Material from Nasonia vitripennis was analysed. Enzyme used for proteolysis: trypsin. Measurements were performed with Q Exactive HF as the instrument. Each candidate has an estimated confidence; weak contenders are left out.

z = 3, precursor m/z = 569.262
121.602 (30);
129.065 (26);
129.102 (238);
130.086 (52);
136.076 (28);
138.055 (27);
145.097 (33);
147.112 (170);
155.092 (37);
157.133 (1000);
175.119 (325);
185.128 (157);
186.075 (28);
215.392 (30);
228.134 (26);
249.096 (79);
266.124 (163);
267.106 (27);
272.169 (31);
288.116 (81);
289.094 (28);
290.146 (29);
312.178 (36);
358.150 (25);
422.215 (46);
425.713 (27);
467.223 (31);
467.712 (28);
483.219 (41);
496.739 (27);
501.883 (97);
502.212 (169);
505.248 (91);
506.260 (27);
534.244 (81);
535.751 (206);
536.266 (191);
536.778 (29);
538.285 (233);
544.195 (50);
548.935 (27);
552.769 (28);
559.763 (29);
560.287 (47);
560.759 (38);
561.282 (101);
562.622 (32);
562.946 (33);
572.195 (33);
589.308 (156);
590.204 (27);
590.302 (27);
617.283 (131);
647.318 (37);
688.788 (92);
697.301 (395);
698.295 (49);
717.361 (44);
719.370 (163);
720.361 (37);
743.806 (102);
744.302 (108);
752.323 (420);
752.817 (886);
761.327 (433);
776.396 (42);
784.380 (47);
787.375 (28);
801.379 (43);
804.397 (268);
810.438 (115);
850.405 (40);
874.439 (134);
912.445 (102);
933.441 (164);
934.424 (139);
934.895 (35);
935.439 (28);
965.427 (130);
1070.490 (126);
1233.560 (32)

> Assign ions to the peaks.
y1 (175.119) | y2 (290.146) | y5 (589.308) | y6 (717.361) | y7 (804.397) | y8 (933.441) | y8^2 (467.223) | y9 (1070.490) | y9^2 (535.751) | y10 (1233.560) | y10^2 (617.283) | y11^2 (697.301) | y12^2 (761.327) | b2 (185.128) | y7-NH3 (787.375) | y11-NH3^2 (688.788) | y12-H2O^2 (752.323) | y12-NH3^2 (752.817) | a2 (157.133) | QC(cam) internal (289.094) | C(cam)YHE internal (590.204) | imm(Y) (136.076)

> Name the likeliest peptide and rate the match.
#1 AIQC(cam)YHESQGNKDR, 0.99

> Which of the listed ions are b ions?
b2.

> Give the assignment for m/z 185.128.
The peak at m/z 185.128 is assigned to b2, which represents the first 2 residues (AI), charge 1+.

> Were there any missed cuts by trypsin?
Yes, 1: after K12.